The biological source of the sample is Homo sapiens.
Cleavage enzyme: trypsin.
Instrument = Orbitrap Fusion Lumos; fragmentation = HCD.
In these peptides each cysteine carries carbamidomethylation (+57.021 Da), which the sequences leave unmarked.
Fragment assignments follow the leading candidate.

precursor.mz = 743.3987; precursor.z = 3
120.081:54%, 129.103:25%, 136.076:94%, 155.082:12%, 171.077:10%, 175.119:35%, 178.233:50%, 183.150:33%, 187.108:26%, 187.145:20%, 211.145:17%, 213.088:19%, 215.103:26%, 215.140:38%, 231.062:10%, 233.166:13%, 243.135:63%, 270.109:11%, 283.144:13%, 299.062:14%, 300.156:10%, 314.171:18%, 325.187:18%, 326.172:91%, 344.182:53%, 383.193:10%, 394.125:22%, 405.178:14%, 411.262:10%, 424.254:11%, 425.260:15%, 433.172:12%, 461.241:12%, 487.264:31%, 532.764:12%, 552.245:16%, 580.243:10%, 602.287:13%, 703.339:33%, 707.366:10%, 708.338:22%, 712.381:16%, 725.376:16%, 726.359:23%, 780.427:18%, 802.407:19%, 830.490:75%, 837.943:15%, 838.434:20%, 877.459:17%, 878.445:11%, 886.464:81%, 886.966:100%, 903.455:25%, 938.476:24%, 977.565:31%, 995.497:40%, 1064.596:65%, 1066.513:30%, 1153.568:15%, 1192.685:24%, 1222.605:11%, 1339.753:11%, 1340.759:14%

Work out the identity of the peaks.
120.081 is F immonium, 136.076 is Y immonium, 175.119 is y_1, 183.150 is internal IP-CO, 211.145 is internal IP, 213.088 is internal PN(+0.98), 215.140 is a_2, 243.135 is b_2, 270.109 is internal PN(+0.98)G, 325.187 is internal PNL, 326.172 is b_3-H2O, 344.182 is b_3, 383.193 is internal IPN(+0.98)G, 433.172 is internal PN(+0.98)GY, 580.243 is internal PN(+0.98)GYF, 708.338 is internal PN(+0.98)GYFK, 780.427 is y_13^2, 830.490 is y_7, 837.943 is y_14^2, 877.459 is y_15-H2O^2, 886.464 is y_15^2, 886.966 is y_15^2 13C, 977.565 is y_8, 1064.596 is y_9, 1192.685 is y_10, 1339.753 is y_11, 1340.759 is y_11 13C

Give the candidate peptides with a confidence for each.
IETIPN(+0.98)GYFKSFPNLAFIR 98%